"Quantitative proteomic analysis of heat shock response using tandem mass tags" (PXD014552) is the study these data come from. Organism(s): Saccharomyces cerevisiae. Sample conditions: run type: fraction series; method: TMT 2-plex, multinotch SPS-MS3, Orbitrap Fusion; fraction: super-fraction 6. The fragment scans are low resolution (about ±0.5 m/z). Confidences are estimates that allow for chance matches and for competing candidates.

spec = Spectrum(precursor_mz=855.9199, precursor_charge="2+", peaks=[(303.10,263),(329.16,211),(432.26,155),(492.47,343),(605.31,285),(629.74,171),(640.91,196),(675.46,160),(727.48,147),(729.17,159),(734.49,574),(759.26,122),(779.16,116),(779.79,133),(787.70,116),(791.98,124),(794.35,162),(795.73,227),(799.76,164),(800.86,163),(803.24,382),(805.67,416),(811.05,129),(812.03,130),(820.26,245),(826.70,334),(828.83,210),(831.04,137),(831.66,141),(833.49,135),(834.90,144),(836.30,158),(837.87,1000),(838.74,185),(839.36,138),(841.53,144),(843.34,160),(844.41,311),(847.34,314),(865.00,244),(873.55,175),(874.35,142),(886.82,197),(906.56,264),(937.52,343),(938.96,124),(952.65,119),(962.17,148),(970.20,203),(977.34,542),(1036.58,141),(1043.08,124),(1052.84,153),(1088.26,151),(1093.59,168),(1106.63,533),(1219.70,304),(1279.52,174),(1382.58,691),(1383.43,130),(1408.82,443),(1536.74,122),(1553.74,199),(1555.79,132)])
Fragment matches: 1382.58 [y(11)] | 734.49 [b(4)] | 977.34 [y(8)] | 1106.63 [y(9)] | 1408.82 [b(10)] | 805.67 [b(5)] | 492.47 [b(2)] | 847.34 [prec-H2O(2+)] | 1219.70 [y(10)] | 605.31 [b(3)] | 906.56 [y(7)] | 303.10 [y(2)] | 329.16 [b(1)] | 1279.52 [b(9)] | 675.46 [y(5)] | 432.26 [y(3)] | 1036.58 [b(7)] | 1383.43 [y(11) isotope] | 1536.74 [b(11)] | 787.70 [b(5)-H2O]
Proposed peptide: (tmt)-VYIEAC(cam)ANEEQR, confident, 99%
Elemental formula: C69[13C]4H116N19[15N]O25S
Theoretical neutral mass: 1709.8246 Da
Precursor mass error: +0.4 ppm
Intensity explained: 42%
Bonds covered: 9 of 11
Protein match: Phosphoribomutase (PRM15, Q03262)
Measured neutral mass: 1709.825 Da
Stretches of unproven order: C6-A7, N8-E9